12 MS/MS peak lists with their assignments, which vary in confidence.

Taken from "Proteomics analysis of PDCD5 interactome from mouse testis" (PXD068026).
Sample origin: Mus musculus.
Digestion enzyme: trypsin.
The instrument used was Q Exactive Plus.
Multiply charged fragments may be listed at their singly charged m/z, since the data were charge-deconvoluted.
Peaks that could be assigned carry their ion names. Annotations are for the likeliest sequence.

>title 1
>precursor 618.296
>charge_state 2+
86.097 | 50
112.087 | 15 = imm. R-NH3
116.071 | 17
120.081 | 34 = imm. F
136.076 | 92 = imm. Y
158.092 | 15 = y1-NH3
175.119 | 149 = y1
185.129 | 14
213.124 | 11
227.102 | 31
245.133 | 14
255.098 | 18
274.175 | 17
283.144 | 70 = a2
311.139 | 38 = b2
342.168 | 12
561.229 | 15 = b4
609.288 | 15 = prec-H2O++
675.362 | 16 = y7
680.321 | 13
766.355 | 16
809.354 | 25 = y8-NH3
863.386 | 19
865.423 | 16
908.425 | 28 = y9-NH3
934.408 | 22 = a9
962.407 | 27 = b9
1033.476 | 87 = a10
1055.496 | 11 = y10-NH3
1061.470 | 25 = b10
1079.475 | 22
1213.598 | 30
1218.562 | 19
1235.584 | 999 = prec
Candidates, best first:
#1 YFVEAGAMAVR + a sodium ion in place of a proton (+21.982 Da) (site open)	0.40
Measured neutral mass: 1234.577 Da

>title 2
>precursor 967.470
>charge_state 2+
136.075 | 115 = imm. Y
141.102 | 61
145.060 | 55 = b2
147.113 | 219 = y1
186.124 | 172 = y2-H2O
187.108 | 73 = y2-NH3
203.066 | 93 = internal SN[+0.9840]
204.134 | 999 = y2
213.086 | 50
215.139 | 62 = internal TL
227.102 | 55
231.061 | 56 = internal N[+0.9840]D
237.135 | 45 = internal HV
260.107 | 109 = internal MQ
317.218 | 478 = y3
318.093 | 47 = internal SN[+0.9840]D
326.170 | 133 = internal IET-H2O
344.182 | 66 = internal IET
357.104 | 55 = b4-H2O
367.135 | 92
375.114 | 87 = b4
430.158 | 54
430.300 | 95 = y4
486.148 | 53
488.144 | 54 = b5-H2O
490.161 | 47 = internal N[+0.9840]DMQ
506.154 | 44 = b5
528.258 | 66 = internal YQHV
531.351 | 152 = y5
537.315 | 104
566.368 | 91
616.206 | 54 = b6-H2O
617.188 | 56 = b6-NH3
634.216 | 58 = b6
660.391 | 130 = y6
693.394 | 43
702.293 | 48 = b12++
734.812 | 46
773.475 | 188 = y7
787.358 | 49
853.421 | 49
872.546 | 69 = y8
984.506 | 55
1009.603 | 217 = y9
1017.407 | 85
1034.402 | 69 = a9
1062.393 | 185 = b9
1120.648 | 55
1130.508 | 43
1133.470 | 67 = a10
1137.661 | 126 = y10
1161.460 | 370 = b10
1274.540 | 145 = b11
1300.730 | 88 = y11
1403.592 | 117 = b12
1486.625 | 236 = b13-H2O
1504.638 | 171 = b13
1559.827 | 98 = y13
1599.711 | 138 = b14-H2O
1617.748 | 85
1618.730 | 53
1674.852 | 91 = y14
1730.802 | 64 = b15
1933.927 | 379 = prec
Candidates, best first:
#1 GSN[+0.9840]DMQYQHVIETLIGK	0.98
Theoretical neutral mass: 1932.9251 Da | Protein match: T-complex protein 1 subunit epsilon (Cct5, P80316) | Protein's organism: Mus musculus | Measured neutral mass: 1932.925 Da

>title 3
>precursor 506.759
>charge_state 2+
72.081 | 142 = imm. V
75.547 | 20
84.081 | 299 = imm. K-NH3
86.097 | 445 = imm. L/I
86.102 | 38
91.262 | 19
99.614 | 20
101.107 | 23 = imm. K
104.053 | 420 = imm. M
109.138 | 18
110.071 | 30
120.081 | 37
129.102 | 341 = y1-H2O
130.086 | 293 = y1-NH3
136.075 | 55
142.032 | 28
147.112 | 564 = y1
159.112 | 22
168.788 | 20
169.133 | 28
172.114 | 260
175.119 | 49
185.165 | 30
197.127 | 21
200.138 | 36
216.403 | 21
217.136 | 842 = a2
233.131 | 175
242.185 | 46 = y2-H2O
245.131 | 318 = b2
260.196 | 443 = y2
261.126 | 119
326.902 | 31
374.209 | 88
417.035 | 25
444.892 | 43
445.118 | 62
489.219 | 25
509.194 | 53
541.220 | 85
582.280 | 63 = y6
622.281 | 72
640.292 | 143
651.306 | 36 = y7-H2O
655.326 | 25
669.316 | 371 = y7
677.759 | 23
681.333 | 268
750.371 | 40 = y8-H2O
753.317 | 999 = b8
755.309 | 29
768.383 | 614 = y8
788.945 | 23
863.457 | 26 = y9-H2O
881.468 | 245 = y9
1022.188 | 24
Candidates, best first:
#1 MLVSGAGDIK plus a sodium ion in place of a proton (+21.982 Da), site not determined	0.90
Measured neutral mass: 1011.503 Da

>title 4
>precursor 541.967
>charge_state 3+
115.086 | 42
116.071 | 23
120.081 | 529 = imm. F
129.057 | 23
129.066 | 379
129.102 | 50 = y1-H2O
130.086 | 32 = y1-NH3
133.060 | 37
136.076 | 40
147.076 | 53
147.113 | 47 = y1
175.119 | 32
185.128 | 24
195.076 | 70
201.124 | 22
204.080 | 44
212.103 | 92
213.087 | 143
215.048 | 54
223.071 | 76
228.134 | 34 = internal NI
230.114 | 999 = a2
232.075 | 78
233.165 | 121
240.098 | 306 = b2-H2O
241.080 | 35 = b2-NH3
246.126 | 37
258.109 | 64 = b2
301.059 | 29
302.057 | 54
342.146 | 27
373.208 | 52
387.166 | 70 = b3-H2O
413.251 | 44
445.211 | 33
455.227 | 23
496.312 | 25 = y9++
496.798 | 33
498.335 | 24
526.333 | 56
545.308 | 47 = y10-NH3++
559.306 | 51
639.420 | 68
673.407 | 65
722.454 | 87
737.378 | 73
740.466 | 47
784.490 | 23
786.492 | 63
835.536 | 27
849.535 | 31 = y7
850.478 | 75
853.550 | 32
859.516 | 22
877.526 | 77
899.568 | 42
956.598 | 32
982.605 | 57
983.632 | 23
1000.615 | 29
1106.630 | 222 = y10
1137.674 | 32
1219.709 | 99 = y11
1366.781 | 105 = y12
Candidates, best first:
#1 EQFIDAANIIKHPK	0.85
Theoretical neutral mass: 1622.8780 Da | Protein match: trypsin (Try10, Q792Z1) | Protein's organism: Mus musculus | Measured neutral mass: 1622.879 Da

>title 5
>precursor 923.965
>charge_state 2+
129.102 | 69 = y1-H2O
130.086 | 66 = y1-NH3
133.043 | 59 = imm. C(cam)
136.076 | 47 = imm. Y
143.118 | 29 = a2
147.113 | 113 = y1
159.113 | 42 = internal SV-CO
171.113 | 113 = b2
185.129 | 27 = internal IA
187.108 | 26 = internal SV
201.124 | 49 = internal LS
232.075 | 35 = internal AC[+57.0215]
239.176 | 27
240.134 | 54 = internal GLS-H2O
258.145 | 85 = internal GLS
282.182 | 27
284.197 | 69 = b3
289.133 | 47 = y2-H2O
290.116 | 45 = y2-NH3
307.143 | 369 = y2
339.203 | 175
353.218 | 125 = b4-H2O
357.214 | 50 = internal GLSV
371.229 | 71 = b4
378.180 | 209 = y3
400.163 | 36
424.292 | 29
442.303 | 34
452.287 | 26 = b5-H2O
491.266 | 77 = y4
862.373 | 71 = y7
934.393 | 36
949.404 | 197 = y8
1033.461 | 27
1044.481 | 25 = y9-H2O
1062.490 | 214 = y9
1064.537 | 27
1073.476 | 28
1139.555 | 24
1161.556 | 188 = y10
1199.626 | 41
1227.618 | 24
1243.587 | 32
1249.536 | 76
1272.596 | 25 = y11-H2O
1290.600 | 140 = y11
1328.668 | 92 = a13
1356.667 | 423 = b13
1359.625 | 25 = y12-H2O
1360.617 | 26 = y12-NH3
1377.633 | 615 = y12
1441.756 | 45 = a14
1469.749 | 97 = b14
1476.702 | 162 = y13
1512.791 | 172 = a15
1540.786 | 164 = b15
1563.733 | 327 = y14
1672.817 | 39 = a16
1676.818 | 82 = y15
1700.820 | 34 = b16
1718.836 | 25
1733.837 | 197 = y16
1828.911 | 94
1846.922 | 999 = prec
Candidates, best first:
#1 IGLSVSEVISGYEIAC[+57.0215]K with a sodium ion in place of a proton (+21.982 Da); the site is not settled	0.90
Measured neutral mass: 1845.915 Da

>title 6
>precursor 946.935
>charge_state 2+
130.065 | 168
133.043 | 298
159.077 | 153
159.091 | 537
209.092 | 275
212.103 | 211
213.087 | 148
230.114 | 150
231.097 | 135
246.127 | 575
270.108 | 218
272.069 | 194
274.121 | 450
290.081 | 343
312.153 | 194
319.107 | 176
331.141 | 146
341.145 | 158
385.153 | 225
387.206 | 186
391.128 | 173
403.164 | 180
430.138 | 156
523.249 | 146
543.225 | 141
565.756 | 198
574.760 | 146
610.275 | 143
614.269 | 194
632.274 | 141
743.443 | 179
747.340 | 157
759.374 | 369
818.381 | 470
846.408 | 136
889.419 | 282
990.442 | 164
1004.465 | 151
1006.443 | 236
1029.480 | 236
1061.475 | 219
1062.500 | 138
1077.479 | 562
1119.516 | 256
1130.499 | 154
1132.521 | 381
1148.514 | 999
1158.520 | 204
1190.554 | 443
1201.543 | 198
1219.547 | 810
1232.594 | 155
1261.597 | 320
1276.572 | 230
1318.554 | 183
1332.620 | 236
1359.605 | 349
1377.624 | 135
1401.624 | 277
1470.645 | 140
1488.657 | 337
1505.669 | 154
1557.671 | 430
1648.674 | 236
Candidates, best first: unassigned
Measured neutral mass: 1891.855 Da

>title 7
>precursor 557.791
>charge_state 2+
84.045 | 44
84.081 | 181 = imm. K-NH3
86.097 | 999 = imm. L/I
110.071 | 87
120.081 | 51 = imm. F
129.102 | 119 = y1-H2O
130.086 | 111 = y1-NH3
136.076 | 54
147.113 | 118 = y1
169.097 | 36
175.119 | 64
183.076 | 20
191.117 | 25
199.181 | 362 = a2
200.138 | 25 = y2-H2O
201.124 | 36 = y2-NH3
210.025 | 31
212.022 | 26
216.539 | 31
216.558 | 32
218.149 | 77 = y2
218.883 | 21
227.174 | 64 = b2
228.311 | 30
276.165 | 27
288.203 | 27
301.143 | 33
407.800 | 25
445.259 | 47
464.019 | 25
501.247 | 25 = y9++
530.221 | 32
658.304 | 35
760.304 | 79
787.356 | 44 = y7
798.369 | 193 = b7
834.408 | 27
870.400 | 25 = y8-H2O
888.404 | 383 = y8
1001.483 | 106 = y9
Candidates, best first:
#1 IITEGFDVAK plus a sodium ion in place of a proton (+21.982 Da), site not determined	0.90
Protein match: T-complex protein 1 subunit zeta-2 (Cct6b, Q61390) | Protein's organism: Mus musculus | Measured neutral mass: 1113.567 Da

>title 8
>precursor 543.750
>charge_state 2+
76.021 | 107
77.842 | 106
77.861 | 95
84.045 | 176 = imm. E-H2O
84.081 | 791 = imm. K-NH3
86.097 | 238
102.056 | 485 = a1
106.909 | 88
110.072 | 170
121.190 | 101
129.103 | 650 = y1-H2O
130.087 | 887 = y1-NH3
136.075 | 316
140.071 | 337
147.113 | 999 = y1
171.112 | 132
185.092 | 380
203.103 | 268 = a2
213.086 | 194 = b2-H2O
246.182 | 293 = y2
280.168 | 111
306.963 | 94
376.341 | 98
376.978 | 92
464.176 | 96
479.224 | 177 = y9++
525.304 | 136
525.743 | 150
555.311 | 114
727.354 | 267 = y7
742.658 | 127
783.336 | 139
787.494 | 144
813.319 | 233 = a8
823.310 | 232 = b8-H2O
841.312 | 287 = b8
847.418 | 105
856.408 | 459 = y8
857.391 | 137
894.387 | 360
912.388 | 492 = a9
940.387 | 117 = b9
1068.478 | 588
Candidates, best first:
#1 ETEGDVTSVK + a sodium ion in place of a proton (+21.982 Da) (site open)	0.90
Measured neutral mass: 1085.485 Da

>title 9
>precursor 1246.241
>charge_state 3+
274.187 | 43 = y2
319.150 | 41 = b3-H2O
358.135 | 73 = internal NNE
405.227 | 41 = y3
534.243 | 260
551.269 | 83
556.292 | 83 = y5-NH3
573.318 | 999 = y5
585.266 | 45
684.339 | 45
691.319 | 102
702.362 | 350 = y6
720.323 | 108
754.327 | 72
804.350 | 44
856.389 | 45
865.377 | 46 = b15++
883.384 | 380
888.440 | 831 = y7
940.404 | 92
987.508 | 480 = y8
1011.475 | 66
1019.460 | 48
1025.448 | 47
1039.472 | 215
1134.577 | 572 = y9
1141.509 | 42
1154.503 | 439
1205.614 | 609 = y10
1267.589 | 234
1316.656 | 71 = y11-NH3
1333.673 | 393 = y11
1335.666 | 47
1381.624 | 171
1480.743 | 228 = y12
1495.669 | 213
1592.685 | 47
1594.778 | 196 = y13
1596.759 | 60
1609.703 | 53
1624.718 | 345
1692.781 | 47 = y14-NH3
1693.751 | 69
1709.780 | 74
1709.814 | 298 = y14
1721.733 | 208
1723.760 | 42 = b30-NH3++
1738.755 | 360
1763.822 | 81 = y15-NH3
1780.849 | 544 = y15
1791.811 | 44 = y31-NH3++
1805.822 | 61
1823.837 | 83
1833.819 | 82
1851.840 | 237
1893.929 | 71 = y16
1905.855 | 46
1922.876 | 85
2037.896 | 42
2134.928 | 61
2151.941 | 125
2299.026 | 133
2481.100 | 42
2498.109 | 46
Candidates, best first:
#1 HAQGGM[+57.0215]WYGVDINNENIADNFQAFVWEPAMVR	0.10
#2 HAQGGMWYGVD[+57.0215]INNENIADNFQAFVWEPAMVR	0.10
#3 HAQGGMWYGVDINNE[+57.0215]NIADNFQAFVWEPAMVR	0.05
The site of the modification is ambiguous.
Measured neutral mass: 3735.701 Da

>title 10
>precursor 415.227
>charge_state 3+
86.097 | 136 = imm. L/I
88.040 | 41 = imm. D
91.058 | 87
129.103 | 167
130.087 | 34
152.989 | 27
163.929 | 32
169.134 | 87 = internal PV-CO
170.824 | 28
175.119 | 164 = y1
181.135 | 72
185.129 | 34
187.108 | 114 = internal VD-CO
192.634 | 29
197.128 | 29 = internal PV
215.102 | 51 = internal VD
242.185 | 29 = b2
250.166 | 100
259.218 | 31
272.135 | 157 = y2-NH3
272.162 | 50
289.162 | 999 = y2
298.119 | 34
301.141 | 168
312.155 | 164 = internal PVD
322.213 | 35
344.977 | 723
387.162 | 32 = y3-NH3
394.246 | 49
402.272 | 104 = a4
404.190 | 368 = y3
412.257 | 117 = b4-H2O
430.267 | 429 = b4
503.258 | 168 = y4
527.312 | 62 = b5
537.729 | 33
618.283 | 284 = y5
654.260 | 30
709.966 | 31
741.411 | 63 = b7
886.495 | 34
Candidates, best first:
#1 KISTPVDVN[+0.9840]NR	0.99
Theoretical neutral mass: 1242.6568 Da | Protein match: T-complex protein 1 subunit gamma (Cct3, P80318) | Protein's organism: Mus musculus | Measured neutral mass: 1242.659 Da

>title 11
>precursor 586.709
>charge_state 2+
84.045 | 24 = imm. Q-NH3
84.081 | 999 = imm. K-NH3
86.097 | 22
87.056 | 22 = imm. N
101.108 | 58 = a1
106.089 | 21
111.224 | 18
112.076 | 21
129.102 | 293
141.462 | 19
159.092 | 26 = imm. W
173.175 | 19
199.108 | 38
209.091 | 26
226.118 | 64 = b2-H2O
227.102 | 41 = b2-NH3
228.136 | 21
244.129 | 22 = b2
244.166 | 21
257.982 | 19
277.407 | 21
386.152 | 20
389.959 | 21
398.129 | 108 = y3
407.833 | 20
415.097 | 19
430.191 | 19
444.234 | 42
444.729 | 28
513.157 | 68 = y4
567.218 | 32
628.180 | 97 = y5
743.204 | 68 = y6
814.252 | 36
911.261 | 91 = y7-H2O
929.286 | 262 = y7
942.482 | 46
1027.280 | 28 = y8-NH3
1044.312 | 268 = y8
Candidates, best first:
#1 KDWDDDQND plus a sodium ion in place of a proton (+21.982 Da), site not determined	0.90
Measured neutral mass: 1171.403 Da

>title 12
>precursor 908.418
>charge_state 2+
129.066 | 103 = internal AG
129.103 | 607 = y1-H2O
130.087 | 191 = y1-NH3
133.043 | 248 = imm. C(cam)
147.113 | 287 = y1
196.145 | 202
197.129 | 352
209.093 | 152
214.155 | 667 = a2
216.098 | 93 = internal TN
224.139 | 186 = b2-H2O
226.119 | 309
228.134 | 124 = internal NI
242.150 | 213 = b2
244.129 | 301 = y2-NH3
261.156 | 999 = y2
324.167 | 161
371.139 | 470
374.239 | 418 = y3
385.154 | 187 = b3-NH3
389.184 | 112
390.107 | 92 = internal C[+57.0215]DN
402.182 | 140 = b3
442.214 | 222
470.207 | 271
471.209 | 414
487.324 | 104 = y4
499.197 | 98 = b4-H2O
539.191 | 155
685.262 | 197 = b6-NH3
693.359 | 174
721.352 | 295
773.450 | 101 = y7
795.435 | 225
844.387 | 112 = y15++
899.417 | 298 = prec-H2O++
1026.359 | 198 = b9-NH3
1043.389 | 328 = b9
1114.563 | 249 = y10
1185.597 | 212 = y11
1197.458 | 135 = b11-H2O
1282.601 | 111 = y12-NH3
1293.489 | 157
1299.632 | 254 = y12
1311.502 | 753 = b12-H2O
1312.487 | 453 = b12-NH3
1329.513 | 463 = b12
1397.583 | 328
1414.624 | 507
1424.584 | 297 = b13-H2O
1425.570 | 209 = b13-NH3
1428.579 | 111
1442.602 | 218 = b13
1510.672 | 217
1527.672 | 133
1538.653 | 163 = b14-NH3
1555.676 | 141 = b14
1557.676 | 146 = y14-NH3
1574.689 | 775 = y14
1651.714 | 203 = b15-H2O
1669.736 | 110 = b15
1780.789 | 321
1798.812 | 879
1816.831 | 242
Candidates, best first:
#1 QLC[+57.0215]DNAGFDATNILNK with a sodium ion in place of a proton (+21.982 Da); the site is not settled	0.90
Protein match: T-complex protein 1 subunit eta (Cct7, P80313) | Protein's organism: Mus musculus | Measured neutral mass: 1814.821 Da